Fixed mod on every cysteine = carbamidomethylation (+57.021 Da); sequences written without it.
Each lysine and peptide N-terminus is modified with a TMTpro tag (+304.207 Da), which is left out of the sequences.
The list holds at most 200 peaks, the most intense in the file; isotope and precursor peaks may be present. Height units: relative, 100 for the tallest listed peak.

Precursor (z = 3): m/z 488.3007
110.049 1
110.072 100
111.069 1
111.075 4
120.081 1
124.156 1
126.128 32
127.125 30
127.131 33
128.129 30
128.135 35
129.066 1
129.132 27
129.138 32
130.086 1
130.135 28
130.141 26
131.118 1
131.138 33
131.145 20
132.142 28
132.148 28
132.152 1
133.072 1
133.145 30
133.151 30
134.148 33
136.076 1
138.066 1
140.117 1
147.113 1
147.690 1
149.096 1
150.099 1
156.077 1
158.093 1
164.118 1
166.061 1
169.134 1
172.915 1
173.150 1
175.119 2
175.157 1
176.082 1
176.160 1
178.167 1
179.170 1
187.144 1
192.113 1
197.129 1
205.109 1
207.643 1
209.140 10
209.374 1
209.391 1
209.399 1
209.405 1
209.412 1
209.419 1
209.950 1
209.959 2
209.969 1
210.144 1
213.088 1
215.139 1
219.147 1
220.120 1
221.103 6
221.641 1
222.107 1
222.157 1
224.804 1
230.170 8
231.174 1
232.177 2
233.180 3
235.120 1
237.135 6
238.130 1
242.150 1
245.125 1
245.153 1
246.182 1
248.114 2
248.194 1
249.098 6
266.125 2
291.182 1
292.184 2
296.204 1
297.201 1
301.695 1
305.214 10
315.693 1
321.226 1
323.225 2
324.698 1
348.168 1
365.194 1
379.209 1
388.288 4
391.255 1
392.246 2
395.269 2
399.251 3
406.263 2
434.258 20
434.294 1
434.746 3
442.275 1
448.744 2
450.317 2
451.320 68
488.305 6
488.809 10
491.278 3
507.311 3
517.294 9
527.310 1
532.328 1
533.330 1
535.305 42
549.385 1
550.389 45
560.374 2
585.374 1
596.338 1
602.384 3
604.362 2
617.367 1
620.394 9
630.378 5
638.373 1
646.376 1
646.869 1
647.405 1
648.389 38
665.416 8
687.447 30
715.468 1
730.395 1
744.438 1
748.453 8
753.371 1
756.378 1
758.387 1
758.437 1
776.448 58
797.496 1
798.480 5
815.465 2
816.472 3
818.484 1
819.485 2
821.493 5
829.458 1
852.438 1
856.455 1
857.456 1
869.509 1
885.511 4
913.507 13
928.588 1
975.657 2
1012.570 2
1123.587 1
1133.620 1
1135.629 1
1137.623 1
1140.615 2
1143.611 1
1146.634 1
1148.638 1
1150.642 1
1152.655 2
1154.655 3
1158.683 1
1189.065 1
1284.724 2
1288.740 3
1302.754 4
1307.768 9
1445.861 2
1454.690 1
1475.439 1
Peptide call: ETLQHVK
Probability: 99%
Alternative assignments: none close
Molecular formula: C53[13C]14H113N13[15N]4O18; Calculated mass: 1461.8801 Da; Precursor mass error: +0.1 ppm; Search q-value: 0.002; From protein: Sulfide:quinone oxidoreductase, mitochondrial (SQOR, A0A9F2QUP7); Protein's organism: Python bivittatus; Neutral mass: 1461.880 Da
Assignments:
- Imm-H, 110.07
- Imm-H iso1, 111.08
- reporter, 126.13
- reporter, 127.13
- reporter, 127.13
- reporter, 128.13
- reporter, 128.14
- reporter, 129.13
- reporter, 129.14
- reporter, 130.14
- reporter, 130.14
- reporter, 131.14
- reporter, 131.15
- reporter, 132.14
- reporter, 132.15
- reporter, 132.15
- reporter, 133.15
- reporter, 133.15
- reporter, 134.15
- internal TL-CO, 187.14
- internal TL-H2O, 197.13
- internal HV-CO, 209.14
- internal TL, 215.14
- internal HV, 237.14
- internal QH-CO, 238.13
- internal LQ, 242.15
- internal QH, 266.13
- cleaved tag, 305.21
- internal QHV, 365.19
- internal LQH, 379.21
- a1, 406.26
- b1, 434.26
- y1-NH3, 434.29
- b5-NH3++, 448.74
- y1, 451.32
- prec+++, 488.31
- a2, 507.31
- b2-H2O, 517.29
- b2, 535.31
- y2, 550.39
- a3, 620.39
- b3-H2O, 630.38
- b3, 648.39
- y3, 687.45
- a4, 748.45
- b4-H2O, 758.44
- b4, 776.45
- y4-H2O, 797.50
- y4-NH3, 798.48
- a5, 885.51
- b5, 913.51
- y5, 928.59
- b6, 1012.57

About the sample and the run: Source organism: Python bivittatus. Digestion: trypsin. Spectra were acquired on Q Exactive HF-X. Multiply charged fragments may be listed at their singly charged m/z, since the data were charge-deconvoluted.